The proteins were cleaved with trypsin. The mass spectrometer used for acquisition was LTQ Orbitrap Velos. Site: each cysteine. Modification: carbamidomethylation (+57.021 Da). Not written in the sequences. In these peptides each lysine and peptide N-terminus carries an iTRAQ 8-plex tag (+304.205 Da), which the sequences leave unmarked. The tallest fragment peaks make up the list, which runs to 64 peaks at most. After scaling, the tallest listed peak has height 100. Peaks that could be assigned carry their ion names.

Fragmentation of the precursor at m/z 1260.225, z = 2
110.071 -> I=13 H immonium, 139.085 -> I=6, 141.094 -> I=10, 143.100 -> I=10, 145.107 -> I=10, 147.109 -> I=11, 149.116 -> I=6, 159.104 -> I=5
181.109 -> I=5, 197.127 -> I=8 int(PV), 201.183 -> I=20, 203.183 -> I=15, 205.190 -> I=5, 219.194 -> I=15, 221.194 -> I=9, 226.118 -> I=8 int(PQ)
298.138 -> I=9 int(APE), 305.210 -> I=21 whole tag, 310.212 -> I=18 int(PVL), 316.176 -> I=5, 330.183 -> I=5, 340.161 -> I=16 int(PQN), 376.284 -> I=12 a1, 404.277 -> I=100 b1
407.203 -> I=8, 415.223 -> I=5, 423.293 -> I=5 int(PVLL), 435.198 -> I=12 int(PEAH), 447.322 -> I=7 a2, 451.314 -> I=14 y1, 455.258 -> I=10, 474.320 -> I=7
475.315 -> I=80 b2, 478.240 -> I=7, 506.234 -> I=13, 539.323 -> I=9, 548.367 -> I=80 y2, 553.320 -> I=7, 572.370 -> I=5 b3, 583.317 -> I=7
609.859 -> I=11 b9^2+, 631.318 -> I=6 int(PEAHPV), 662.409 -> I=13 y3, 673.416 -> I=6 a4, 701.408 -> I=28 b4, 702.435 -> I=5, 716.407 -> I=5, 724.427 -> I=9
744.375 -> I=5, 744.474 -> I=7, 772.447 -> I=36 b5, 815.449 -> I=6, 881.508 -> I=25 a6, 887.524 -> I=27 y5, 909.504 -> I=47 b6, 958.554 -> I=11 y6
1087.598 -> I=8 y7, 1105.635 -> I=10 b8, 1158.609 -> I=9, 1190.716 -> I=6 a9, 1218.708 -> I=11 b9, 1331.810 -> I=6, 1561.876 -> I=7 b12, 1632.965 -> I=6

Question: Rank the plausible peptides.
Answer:
1) VAPEAHPVLLTEAPQNPK: 0.99

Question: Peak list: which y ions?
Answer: y1, y2, y3, y5, y6 and y7.